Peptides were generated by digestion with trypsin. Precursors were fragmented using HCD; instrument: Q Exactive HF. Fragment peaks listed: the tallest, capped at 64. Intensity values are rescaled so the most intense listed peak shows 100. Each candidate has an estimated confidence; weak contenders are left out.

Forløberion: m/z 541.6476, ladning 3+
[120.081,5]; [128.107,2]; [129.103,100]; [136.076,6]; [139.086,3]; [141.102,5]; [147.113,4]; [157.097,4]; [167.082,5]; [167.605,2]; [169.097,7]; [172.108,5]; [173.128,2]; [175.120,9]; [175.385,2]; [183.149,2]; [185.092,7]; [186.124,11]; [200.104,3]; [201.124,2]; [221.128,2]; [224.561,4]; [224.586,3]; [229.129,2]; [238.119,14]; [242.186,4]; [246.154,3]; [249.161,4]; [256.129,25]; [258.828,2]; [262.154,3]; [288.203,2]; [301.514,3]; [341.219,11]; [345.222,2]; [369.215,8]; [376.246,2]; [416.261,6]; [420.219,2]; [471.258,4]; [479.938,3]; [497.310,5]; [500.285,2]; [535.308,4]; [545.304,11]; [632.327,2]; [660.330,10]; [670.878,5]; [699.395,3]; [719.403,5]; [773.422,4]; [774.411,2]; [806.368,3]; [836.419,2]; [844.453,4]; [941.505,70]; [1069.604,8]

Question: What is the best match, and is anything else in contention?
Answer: GKPSALKPAIDEAVAR
Probability: 0.99

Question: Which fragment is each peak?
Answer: b2-NH3 169.097, y1 175.120, b2 186.124, b5 2+ 221.128, y2-NH3 229.129, internal PSA-H2O 238.119, y2 246.154, internal PSA 256.129, y3 345.222, internal PSAL 369.215, y4 416.261, y9 2+ 471.258, y14 3+ 479.938, internal PSALK 497.310, y10 2+ 535.308, y5 545.304, y6 660.330, y13 2+ 670.878, y14 2+ 719.403, y7 773.422, y8 844.453, y9 941.505, y10 1069.604